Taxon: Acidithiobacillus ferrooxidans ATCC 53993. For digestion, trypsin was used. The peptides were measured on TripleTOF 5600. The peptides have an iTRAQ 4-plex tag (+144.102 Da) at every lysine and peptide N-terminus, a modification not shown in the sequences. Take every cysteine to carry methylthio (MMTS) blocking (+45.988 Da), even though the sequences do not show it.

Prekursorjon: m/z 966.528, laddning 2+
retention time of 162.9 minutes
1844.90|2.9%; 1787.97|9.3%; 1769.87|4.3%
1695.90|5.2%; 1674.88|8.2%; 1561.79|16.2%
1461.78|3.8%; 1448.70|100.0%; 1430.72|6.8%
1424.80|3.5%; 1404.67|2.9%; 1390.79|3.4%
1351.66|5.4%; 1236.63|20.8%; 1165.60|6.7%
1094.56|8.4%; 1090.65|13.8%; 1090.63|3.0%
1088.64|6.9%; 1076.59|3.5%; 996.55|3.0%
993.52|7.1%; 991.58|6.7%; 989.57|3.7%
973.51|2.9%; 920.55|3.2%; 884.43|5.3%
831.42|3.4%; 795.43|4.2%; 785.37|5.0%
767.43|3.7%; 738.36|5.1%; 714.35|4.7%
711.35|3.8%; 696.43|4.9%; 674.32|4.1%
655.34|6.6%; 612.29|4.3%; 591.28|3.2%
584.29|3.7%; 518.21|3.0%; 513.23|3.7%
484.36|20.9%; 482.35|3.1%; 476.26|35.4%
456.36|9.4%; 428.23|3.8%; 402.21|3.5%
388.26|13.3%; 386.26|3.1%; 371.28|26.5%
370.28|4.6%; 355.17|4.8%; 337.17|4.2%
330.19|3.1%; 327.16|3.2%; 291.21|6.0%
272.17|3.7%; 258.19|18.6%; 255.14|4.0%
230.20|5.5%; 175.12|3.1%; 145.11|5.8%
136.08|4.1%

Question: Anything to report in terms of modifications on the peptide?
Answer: Negative.

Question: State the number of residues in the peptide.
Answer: Its length is 17 residues.

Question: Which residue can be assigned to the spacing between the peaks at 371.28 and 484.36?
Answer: The step is 113.08; leucine or isoleucine (L/I) has residue mass 113.08 and matches it.

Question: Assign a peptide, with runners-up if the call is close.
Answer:
- LLLPDAATGVVFDGFPR	0.99

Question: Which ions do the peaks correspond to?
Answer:
145.11	tag ion
175.12	y1
230.20	a1
255.14	y2-NH3
258.19	b1
272.17	y2
371.28	b2
402.21	y3-NH3
456.36	a3
476.26	y4
484.36	b3
513.23	int. PDAATG
591.28	y5
738.36	y6
993.52	y9
1094.56	y10
1165.60	y11
1236.63	y12
1351.66	y13
1430.72	y14-H2O
1448.70	y14
1561.79	y15
1674.88	y16

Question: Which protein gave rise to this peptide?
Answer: Adenylate kinase (adk, B7J488), residues 74 to 90.

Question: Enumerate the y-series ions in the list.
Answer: y1, y2, y4, y5, y6, y9, y10, y11, y12, y13, y14, y15 and y16.

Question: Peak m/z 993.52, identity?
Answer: The annotation at m/z 993.52 is y9, which stands for the last 9 residues (GVVFDGFPR), charge 1+.

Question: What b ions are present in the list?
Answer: b1, b2 and b3.